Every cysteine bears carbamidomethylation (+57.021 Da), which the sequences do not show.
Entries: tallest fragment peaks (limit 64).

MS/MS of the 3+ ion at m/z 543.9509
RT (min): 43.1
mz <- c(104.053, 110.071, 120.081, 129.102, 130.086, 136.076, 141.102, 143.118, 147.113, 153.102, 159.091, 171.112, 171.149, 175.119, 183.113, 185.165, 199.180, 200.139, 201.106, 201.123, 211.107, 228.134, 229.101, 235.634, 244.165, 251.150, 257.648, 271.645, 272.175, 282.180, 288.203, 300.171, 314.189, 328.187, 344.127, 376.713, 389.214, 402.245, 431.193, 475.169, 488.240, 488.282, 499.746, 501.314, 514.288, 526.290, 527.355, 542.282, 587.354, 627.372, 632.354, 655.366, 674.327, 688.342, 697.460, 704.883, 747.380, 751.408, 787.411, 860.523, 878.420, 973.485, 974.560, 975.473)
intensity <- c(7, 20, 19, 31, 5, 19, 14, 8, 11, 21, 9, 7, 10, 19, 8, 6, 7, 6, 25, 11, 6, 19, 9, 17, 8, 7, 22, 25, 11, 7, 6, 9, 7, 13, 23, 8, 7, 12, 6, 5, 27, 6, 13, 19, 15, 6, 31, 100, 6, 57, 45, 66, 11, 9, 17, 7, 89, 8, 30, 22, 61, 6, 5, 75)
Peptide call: TRFHLPMDMVNIR, probability 99%
Monoisotopic mass: 1628.8279 Da | Error: +1.8 ppm | Intensity explained: 62% | Protein: Nebulin-related-anchoring protein (NRAP, Q86VF7) | Position in protein: 626-638 | Species: Homo sapiens | Measured neutral mass: 1628.831 Da | Order not shown by the fragments: T1-H4
Assigned peaks: imm M (104.053), imm H (110.071), imm F (120.081), y1 (175.119), int. PM-CO (201.106), int. PM (229.101), int. HL (251.150), b4^2+ (271.645), y2 (288.203), b5^2+ (328.187), int. PMD (344.127), b6^2+ (376.713), y3 (402.245), int. PMDM (475.169), y8^2+ (488.240), b8^2+ (499.746), y4 (501.314), a4 (514.288), b4 (542.282), a5 (627.372), y5 (632.354), b5 (655.366), y6 (747.380), y7 (878.420), y8 (975.473)
Apparently also in the isolation window: LNYGIPAIVK [z=2] - y1 (147.113), b2 (228.134), y5 (527.355), y7 (697.460), y8 (860.523), y9 (974.560)

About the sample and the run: Species: Homo sapiens. Sample details: material: right atrium biopsy; clinical group: mitral valve regurgitation; fraction: 5. Protease used: trypsin. Data were collected with HCD fragmentation on Q Exactive.